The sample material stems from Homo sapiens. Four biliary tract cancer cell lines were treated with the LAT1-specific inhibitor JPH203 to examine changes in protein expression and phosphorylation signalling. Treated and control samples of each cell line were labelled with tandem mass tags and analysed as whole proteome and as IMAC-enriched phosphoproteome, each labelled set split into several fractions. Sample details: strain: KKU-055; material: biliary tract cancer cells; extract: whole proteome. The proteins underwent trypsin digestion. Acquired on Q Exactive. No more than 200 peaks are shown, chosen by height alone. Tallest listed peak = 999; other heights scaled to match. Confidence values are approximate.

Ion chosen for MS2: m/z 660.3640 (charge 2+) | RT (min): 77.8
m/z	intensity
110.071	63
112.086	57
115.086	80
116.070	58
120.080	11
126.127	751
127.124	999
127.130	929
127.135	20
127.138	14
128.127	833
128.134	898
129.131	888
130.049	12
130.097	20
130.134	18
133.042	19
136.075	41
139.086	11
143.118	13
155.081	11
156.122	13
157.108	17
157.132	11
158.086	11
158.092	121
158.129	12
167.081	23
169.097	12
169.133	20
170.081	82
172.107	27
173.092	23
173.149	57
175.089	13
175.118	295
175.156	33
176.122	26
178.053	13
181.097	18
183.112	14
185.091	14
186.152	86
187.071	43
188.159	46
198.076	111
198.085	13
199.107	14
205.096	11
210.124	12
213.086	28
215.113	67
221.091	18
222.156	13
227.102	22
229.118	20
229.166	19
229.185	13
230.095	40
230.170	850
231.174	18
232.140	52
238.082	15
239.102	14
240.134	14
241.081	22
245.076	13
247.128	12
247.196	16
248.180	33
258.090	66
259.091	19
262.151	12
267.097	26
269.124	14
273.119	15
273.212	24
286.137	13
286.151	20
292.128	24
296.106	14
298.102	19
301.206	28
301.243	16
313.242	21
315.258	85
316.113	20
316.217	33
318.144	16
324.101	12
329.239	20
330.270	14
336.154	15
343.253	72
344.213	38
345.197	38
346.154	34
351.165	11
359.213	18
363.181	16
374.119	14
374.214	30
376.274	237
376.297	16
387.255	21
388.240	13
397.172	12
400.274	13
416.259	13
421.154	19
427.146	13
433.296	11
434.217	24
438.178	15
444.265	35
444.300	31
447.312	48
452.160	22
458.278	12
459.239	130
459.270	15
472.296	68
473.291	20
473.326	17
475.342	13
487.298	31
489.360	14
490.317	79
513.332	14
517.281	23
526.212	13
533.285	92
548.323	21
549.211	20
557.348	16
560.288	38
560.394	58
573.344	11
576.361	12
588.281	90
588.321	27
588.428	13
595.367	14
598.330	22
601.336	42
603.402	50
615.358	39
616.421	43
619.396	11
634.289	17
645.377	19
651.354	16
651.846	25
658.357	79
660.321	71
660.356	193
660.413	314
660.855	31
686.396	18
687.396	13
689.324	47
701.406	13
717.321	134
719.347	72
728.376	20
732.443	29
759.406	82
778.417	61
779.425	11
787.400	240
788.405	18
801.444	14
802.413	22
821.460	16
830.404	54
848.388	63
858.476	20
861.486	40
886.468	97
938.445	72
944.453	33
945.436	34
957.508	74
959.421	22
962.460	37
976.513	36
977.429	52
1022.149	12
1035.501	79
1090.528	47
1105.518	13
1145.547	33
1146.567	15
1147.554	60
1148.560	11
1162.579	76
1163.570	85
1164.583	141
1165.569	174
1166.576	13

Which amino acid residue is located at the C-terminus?
It is lysine (K).

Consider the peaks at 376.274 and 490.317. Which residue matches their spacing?
Peak-to-peak difference 114.043; matches asparagine (N), residue mass 114.043.

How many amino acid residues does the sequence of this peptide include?
A total of 7 residues.

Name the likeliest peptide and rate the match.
{"(tmt)-NDEELNK(tmt)": 0.99}

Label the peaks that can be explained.
126.127,reporter ion
127.124,reporter ion
127.130,reporter ion
127.135,reporter ion
127.138,reporter ion
128.127,reporter ion
128.134,reporter ion
129.131,reporter ion
130.134,reporter ion
230.170,cleaved tag
231.174,cleaved tag+i
316.217,a1
344.213,b1
376.274,y1
459.239,b2
473.291,y2-17
490.317,y2
560.288,a3
588.281,b3
603.402,y3
651.354,p-18^2
651.846,p-17^2
689.324,a4
717.321,b4
732.443,y4
802.413,a5
830.404,b5
861.486,y5
944.453,b6
976.513,y6
Likely also present: (tmt)-LEEGEVAMGR (2+, m/z 660.34): y1 175.118, y2 232.140, y3 363.181, y4 434.217, b2 472.296, y5 533.285, b3 601.336, b4 658.357, y7 719.347, b5 787.400, y8 848.388, b6 886.468, b7 957.508, y9 977.429